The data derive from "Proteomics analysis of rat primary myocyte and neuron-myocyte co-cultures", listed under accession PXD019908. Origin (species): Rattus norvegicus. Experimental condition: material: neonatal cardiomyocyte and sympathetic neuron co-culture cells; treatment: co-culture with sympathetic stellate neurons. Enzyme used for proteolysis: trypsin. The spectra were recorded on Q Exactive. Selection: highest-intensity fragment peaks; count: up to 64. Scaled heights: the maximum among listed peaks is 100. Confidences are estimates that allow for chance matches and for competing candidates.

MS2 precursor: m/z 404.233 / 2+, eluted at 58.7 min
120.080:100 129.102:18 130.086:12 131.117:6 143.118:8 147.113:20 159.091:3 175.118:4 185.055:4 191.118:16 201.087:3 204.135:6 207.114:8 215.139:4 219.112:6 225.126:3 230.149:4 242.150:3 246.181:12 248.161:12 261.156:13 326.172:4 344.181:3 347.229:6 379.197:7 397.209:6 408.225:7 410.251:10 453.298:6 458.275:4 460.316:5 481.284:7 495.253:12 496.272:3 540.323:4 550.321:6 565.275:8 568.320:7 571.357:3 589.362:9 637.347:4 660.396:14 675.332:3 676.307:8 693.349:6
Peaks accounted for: 147.113 (y1 +K), 246.181 (y2 +V), 347.229 (y3 +T), 460.316 (y4 +L), 589.362 (y5 +E), 660.396 (y6 +A), 219.112 (b2 +FA), 129.102 (y1-18), 130.086 (y1-17), 191.118 (a2), 201.087 (int AE), 215.139 (int LT), 326.172 (int ELT-18), 344.181 (int ELT), 120.080 (imm(F))
Candidate: FAELTVK
Probability: 99%
Elemental formula: C38H62N8O11 | Matched intensity: 56% | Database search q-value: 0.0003 | Protein's organism: Rattus norvegicus | Precursor neutral mass: 806.451 Da | Order not shown by the fragments: none
Further peaks fit a co-eluting peptide: RPVGASFSFGGK, charge 3, m/z 403.88; its peaks: 204.135 (y2), 261.156 (y3), 408.225 (y4), 410.251 (b4), 495.253 (y5), 568.320 (b6)